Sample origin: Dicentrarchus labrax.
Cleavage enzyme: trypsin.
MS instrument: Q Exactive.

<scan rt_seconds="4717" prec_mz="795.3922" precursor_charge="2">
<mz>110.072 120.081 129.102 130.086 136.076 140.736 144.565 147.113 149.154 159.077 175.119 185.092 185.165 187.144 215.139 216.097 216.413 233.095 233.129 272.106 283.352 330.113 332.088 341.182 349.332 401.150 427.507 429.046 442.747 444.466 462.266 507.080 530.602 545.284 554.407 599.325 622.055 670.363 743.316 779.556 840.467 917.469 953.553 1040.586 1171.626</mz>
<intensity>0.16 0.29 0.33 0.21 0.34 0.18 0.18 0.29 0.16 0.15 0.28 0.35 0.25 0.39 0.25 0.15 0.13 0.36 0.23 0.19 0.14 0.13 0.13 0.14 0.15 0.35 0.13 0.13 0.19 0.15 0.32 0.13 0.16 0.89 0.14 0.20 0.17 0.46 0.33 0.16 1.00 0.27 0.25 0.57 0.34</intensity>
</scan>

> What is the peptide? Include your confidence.
EMSAMSLGLAHSLSR
Estimated confidence: 99%
Also possible: none found

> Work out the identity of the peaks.
* 175.119 = y1 +R
* 462.266 = y4 +SLS
* 599.325 = y5 +H
* 670.363 = y6 +A
* 840.467 = y8 +GL
* 953.553 = y9 +L
* 1040.586 = y10 +S
* 1171.626 = y11 +M
* 330.113 = b3-H2O
* 401.150 = b4-H2O
* 233.095 = a2
* 110.072 = imm. H